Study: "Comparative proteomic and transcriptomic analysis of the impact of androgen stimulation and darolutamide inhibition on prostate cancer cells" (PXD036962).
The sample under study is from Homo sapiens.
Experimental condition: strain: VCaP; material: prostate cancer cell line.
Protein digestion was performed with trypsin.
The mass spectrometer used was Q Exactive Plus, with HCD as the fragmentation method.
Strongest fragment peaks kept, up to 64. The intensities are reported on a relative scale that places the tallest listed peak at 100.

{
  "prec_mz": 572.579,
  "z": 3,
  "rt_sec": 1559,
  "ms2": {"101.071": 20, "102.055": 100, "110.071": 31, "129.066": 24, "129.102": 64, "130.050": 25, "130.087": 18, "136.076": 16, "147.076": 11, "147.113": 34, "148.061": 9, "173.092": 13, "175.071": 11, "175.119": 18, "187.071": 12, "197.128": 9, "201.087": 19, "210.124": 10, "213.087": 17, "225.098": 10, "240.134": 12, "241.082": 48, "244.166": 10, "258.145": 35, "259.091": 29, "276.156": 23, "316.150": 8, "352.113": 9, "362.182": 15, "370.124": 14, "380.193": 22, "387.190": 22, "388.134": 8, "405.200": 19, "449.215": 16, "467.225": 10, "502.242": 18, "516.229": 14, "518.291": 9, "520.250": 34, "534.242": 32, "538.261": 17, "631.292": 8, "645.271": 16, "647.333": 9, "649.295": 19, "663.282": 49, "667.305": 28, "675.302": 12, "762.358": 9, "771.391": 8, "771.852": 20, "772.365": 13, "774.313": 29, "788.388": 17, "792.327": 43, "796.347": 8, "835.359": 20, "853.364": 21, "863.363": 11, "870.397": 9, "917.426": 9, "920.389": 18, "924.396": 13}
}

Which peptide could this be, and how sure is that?
  ELHSAEEGAEEEEEK [confident, 99%]

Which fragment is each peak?
a1 102.055 | y1-18 129.102 | y5 663.282 | EE-18 internal 241.082 | y6 792.327 | y2-18 258.145 | b5-18 520.250 | y1 147.113 | y4 534.242 | imm H 110.071 | y6-18 774.313 | EE internal 259.091 | b6 667.305 | GA internal 129.066 | y2 276.156 | y3-18 387.190 | b3 380.193 | b8 853.364 | b8-18 835.359 | GA-28 internal 101.071 | AE internal 201.087 | y3 405.200 | b6-18 649.295 | y1-17 130.087 | y8 920.389 | b5 538.261 | y5-18 645.271 | b4-18 449.215 | b3-18 362.182 | EEE-18 internal 370.124 | y4-18 516.229 | AE-28 internal 173.092 | EG internal 187.071 | y7 863.363 | HS internal 225.098 | b4 467.225 | EEE internal 388.134 | b7 796.347

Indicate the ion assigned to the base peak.
At m/z 102.055 the ion is a1, which denotes the first residue (E), charge 1+, minus CO.

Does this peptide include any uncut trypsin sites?
Zero missed sites.

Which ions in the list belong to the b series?
b3, b4, b5, b6, b7 and b8.